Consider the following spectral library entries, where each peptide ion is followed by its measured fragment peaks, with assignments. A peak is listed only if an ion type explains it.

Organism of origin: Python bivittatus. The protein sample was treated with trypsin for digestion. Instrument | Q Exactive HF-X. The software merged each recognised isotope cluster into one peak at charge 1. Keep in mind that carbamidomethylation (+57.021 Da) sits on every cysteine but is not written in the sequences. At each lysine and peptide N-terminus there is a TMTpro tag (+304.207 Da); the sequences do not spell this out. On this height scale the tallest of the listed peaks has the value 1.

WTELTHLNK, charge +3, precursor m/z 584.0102
(110.072 1.00) immonium H
(159.092 0.03) immonium W
(197.129 0.02) int. LT-H2O
(211.119 0.03) int. TH-CO
(215.139 0.01) int. LT
(223.155 0.07) int. HL-CO
(239.114 0.05) int. TH
(251.150 0.06) int. HL
(305.214 0.21) intact tag
(451.320 0.39) y1
(458.780 0.01) y5++
(463.300 0.03) a1
(491.294 0.13) b1
(548.338 0.05) y2-NH3
(565.363 0.46) y2
(574.332 0.03) b2-H2O
(592.340 0.09) b2
(650.354 0.01) b8++
(661.421 0.01) y3-NH3
(678.447 0.30) y3
(693.387 0.04) a3
(703.372 0.02) b3-H2O
(721.384 0.38) b3
(806.471 0.04) a4
(815.506 0.18) y4
(834.469 0.29) b4
(907.520 0.05) a5
(916.554 0.04) y5
(917.506 0.24) b5-H2O
(935.516 0.39) b5
(1054.563 0.05) b6-H2O
(1072.574 0.09) b6
(1259.724 0.02) y8
Posterior probability: 99%

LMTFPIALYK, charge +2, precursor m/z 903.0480
(120.081 0.20) immonium F
(136.076 0.10) immonium Y
(183.149 0.06) int. PI-CO
(211.144 0.07) int. PI
(245.129 0.04) int. FP
(282.181 0.09) int. PIA
(305.214 0.41) intact tag
(390.304 0.31) a1
(395.265 0.06) int. PIAL
(418.299 0.81) b1
(451.320 0.73) y1
(521.345 0.08) a2
(549.339 0.46) b2
(614.383 0.50) y2
(622.390 0.06) a3
(632.376 0.13) b3-H2O
(650.387 0.56) b3
(727.467 0.30) y3
(769.460 0.27) a4
(779.441 0.21) b4-H2O
(797.455 0.72) b4
(798.504 0.39) y4
(894.040 0.03) p-H2O++
(894.508 0.07) b5
(911.589 0.04) y5
(979.595 0.04) a6
(1007.597 0.20) b6
(1008.643 0.86) y6
(1078.629 0.26) b7
(1155.713 0.17) y7
(1191.715 0.20) b8
(1256.756 0.12) y8
(1354.774 0.06) b9
(1387.794 0.17) y9
(1805.090 1.00) p
Posterior probability: 99%

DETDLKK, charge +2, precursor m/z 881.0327
(305.214 0.04) intact tag
(420.241 0.21) b1
(451.320 0.05) y1
(765.359 0.02) b4
(878.444 0.02) b5
(883.622 0.04) y2
(996.705 0.03) y3
(1310.743 0.05) b6
(1341.823 0.26) y6
(1761.056 1.00) p
Posterior probability: 90%

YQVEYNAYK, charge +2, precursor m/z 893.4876
(136.076 0.08) immonium Y
(305.214 0.53) intact tag
(349.151 0.03) int. YNA
(440.283 0.36) a1
(451.320 1.00) y1
(468.278 0.90) b1
(568.341 0.13) a2
(596.336 0.90) b2
(614.384 0.65) y2
(667.409 0.22) a3
(685.420 0.45) y3
(695.405 0.61) b3
(782.435 0.04) y4-NH3
(796.451 0.12) a4
(799.463 0.47) y4
(807.414 0.05) b4-NH3
(824.447 0.93) b4
(945.506 0.03) y5-NH3
(959.520 0.05) a5
(962.527 0.23) y5
(987.511 0.19) b5
(1073.559 0.15) y6-H2O
(1091.569 0.40) y6
(1101.552 0.61) b6
(1190.637 0.32) y7
(1301.677 0.12) y8-NH3
Posterior probability: 99%